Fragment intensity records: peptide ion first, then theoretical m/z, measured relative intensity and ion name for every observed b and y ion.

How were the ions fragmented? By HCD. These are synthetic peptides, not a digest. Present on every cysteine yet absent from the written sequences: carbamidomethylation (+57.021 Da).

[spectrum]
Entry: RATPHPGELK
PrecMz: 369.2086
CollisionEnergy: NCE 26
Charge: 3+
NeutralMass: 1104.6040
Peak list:
147.11 | 0.18 [y1]
228.15 | 0.04 [b2]
260.20 | 0.31 [y2]
272.16 | 0.59 [y5++]
282.16 | 0.37 [b5++]
329.19 | 0.53 [b3]
359.19 | 0.16 [b7++]
423.71 | 0.76 [b8++]
426.25 | 0.20 [b4]
446.26 | 0.22 [y4]
480.26 | 0.09 [b9++]
543.31 | 1.00 [y5]
563.30 | 0.82 [b5]
680.37 | 0.02 [y6]
846.42 | 0.02 [b8]

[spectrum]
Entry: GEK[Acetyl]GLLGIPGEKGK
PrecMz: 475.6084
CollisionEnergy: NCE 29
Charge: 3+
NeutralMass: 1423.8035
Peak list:
187.07 | 0.03 [b2]
204.13 | 0.03 [y2]
308.18 | 0.88 [y6++]
320.69 | 0.01 [b6++]
332.23 | 0.06 [y3]
349.20 | 0.02 [b7++]
357.18 | 0.06 [b3]
414.20 | 0.05 [b4]
449.77 | 0.01 [y9++]
461.27 | 0.02 [y4]
518.29 | 0.15 [y5]
527.28 | 0.13 [b5]
534.82 | 0.03 [y11++]
615.35 | 1.00 [y6]
619.88 | 0.06 [y12++]
640.37 | 0.04 [b6]
697.39 | 0.27 [b7]
728.43 | 0.01 [y7]
785.45 | 0.07 [y8]
810.47 | 0.02 [b8]
898.54 | 0.02 [y9]

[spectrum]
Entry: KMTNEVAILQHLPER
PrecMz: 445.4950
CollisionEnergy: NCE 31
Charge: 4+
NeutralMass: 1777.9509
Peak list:
175.12 | 0.22 [y1]
260.14 | 0.06 [b2]
302.64 | 0.06 [b5++]
304.16 | 0.03 [y2]
326.18 | 0.33 [y5++]
335.87 | 0.01 [y8+++]
361.19 | 0.07 [b3]
390.21 | 0.10 [y6++]
401.21 | 0.72 [y3]
446.75 | 0.66 [y7++]
460.26 | 0.01 [b12+++]
475.23 | 0.14 [b4]
503.30 | 0.35 [y8++]
514.30 | 0.44 [y4]
538.81 | 1.00 [y9++]
588.35 | 0.08 [y10++]
604.28 | 0.87 [b5]
651.36 | 0.71 [y5]
703.34 | 0.08 [b6]
774.38 | 0.06 [b7]
779.42 | 0.31 [y6]
892.50 | 0.24 [y7]
1005.58 | 0.01 [y8]

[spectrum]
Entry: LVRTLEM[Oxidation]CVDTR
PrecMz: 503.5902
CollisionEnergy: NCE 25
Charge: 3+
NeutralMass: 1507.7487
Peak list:
175.12 | 0.08 [y1]
213.16 | 0.14 [b2]
245.63 | 0.04 [y4++]
276.17 | 1.00 [y2]
292.20 | 0.02 [b5++]
325.65 | 0.13 [y5++]
356.72 | 0.18 [b6++]
369.26 | 0.09 [b3]
391.19 | 0.85 [y3]
399.17 | 0.35 [y6++]
430.24 | 0.37 [b7++]
463.69 | 0.05 [y7++]
470.31 | 0.06 [b4]
490.26 | 0.59 [y4]
510.25 | 0.14 [b8++]
520.23 | 0.02 [y8++]
559.79 | 0.02 [b9++]
570.75 | 0.01 [y9++]
583.39 | 0.31 [b5]
617.30 | 0.03 [b10++]
648.81 | 0.78 [y10++]
650.29 | 0.94 [y5]
698.34 | 0.31 [y11++]
712.44 | 0.67 [b6]
797.33 | 0.20 [y6]
859.47 | 0.25 [b7]
926.37 | 0.04 [y7]
1019.50 | 0.09 [b8]

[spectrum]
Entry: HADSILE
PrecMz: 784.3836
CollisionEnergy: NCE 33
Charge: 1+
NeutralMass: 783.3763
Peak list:
209.10 | 1.00 [b2]
261.14 | 0.08 [y2]
324.13 | 0.51 [b3]
411.16 | 0.63 [b4]
524.25 | 0.57 [b5]
637.33 | 0.38 [b6]

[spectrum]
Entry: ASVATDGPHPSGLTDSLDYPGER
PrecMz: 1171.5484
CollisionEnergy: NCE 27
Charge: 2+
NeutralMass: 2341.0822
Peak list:
175.12 | 0.04 [y1]
458.24 | 0.14 [y4]
621.30 | 0.53 [y5]
736.33 | 0.03 [y6]
753.86 | 0.03 [y14++]
822.39 | 0.08 [y15++]
836.39 | 0.30 [b9]
870.91 | 0.08 [y16++]
899.42 | 1.00 [y17++]
936.44 | 0.21 [y8]
956.94 | 0.06 [y18++]
1007.46 | 0.11 [y19++]
1020.47 | 0.03 [b11]
1042.98 | 0.09 [y20++]
1051.47 | 0.03 [y9]
1092.51 | 0.05 [y21++]
1152.52 | 0.04 [y10]
1190.58 | 0.04 [b13]
1265.60 | 0.02 [y11]
1291.63 | 0.01 [b14]
1322.62 | 0.04 [y12]
1406.65 | 0.15 [b15]
1409.65 | 0.01 [y13]
1506.71 | 0.36 [y14]
1606.77 | 0.02 [b17]
1643.77 | 0.01 [y15]
1721.80 | 0.25 [b18]
1740.82 | 0.02 [y16]
1797.84 | 0.04 [y17]
1884.86 | 0.07 [b19]

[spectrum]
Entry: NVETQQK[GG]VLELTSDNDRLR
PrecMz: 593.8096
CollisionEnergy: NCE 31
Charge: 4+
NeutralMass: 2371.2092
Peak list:
175.12 | 0.04 [y1]
214.12 | 0.21 [b2]
222.66 | 0.05 [y3++]
337.19 | 0.06 [y5++]
343.16 | 0.05 [b3]
394.70 | 0.01 [y6++]
438.22 | 0.04 [y7++]
444.21 | 0.02 [b4]
444.30 | 0.03 [y3]
444.57 | 0.01 [y11+++]
471.74 | 0.02 [b7++]
488.74 | 0.18 [y8++]
545.29 | 0.33 [y9++]
558.30 | 0.06 [y13+++]
572.27 | 0.01 [b5]
600.99 | 0.04 [y14+++]
609.81 | 0.57 [y10++]
643.68 | 0.03 [y15+++]
666.35 | 1.00 [y11++]
673.37 | 0.04 [y5]
677.36 | 0.11 [y16+++]
700.33 | 0.04 [b6]
715.88 | 0.62 [y12++]
720.37 | 0.08 [y17+++]
753.40 | 0.03 [y18+++]
836.95 | 0.20 [y13++]
900.98 | 0.21 [y14++]
942.46 | 0.03 [b7]
965.01 | 0.06 [y15++]
1015.53 | 0.02 [y16++]